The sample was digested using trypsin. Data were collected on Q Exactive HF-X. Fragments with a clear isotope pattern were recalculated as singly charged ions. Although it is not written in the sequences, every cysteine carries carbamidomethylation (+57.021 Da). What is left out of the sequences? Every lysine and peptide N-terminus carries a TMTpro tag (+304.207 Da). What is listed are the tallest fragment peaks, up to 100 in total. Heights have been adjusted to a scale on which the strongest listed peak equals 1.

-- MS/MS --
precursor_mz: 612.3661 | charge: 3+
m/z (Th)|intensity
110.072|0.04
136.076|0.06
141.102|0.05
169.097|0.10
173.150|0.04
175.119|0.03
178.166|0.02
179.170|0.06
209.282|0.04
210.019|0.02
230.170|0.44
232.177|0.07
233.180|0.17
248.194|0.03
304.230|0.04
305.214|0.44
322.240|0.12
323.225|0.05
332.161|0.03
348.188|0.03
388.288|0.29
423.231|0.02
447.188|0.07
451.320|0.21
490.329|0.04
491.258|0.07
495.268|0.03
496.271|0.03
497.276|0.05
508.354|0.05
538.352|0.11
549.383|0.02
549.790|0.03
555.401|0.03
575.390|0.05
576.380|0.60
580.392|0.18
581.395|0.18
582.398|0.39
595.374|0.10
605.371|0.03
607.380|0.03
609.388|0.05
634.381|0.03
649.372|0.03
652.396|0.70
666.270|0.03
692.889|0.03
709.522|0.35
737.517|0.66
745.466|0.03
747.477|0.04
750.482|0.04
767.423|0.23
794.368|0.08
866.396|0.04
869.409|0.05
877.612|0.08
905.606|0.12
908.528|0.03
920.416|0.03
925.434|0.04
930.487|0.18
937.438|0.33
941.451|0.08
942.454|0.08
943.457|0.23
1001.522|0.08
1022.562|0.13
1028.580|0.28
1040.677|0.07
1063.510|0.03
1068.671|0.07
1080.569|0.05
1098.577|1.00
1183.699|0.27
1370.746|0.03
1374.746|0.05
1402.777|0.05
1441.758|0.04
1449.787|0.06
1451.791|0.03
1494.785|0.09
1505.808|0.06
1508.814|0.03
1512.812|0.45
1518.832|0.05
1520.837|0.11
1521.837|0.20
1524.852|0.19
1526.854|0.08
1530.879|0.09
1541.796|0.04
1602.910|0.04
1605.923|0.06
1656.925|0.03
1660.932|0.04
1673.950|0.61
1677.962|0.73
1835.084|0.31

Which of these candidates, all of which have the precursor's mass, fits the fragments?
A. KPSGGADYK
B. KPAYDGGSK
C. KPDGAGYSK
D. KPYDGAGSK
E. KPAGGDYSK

B, i.e. KPAYDGGSK.

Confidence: 99%
Peak assignments: {"immonium Y": 136.08, "tag ion": 305.21, "internal-PAY": 332.16, "internal-PAYD": 447.19, "y1+": 451.32, "y2+": 538.35, "y8++": 549.79, "y3+": 595.37, "y4-H2O+": 634.38, "b7++": 649.37, "y4+": 652.40, "b8++": 692.89, "a1+": 709.52, "b1+": 737.52, "y5+": 767.42, "a3+": 877.61, "b3+": 905.61, "y6+": 930.49, "y7+": 1001.52, "a4+": 1040.68, "b4+": 1068.67, "y8-H2O+": 1080.57, "y8+": 1098.58, "b5+": 1183.70, "prec+": 1835.08}